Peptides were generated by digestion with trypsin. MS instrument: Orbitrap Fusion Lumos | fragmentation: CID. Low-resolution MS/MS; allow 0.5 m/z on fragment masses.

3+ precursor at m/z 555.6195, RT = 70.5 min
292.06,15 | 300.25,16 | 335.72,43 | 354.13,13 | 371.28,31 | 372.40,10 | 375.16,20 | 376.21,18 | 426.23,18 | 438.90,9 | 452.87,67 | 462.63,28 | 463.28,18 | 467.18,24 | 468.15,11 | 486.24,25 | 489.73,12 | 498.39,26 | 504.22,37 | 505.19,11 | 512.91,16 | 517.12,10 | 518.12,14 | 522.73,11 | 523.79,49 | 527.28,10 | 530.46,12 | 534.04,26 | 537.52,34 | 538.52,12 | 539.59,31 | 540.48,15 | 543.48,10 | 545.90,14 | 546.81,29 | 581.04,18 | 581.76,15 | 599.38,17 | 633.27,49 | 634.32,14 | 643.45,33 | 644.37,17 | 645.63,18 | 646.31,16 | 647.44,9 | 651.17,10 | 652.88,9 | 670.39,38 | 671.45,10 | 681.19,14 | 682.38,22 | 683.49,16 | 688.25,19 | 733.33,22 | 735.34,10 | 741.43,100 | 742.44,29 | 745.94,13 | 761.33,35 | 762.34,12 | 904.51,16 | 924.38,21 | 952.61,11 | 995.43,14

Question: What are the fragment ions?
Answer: 335.72: b4++; 375.16: y3; 452.87: b6++; 462.63: y7++; 486.24: b2; 498.39: y8++; 504.22: y4; 505.19: y4 isotope; 599.38: b3; 633.27: y5; 634.32: y5 isotope; 670.39: b4; 671.45: b4 isotope; 741.43: b5; 742.44: b5 isotope; 745.94: b11++; 761.33: y6; 762.34: y6 isotope; 904.51: b6; 924.38: y7; 995.43: y8

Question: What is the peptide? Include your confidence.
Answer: [+229.1629]-QQLAAYQEEAER
Probability: 99%
Other contenders: none